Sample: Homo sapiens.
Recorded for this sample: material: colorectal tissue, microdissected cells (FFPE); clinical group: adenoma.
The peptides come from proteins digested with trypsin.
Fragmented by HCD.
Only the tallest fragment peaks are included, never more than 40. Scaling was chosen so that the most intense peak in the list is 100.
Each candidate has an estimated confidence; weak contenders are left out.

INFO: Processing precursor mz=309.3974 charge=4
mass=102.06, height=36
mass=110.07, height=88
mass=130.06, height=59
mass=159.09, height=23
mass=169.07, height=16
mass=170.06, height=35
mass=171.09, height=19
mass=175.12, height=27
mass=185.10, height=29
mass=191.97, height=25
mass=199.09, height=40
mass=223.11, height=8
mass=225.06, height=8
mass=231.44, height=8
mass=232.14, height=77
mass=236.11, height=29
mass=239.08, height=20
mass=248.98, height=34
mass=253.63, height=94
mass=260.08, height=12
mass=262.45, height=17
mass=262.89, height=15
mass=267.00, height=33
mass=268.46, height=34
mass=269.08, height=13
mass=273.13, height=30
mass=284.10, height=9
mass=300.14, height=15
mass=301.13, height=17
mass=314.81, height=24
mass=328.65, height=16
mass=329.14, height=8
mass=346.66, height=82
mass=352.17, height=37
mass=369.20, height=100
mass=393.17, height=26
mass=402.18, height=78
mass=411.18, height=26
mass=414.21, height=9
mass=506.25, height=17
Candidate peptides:
* NWLEGEHHGR (confidence 99%)
Modifications: none | Chemical formula: C53H75N19O16 | Calculated mass: 1233.5639 Da | Error: -2.8 ppm | Protein match: Vinexin (SORBS3, O60504) | Organism: Homo sapiens | Stretches of unproven order: N1-W2, G5-E6
Explained peaks: 102.06 [immonium E], 110.07 [immonium H], 159.09 [immonium W], 175.12 [y1], 185.10 [y3++], 231.44 [y6+++], 232.14 [y2], 253.63 [y4++], 273.13 [a2], 284.10 [b2-NH3], 301.13 [b2], 346.66 [y6++], 369.20 [y3], 402.18 [y7-H2O++], 411.18 [y7++], 414.21 [b3], 506.25 [y4]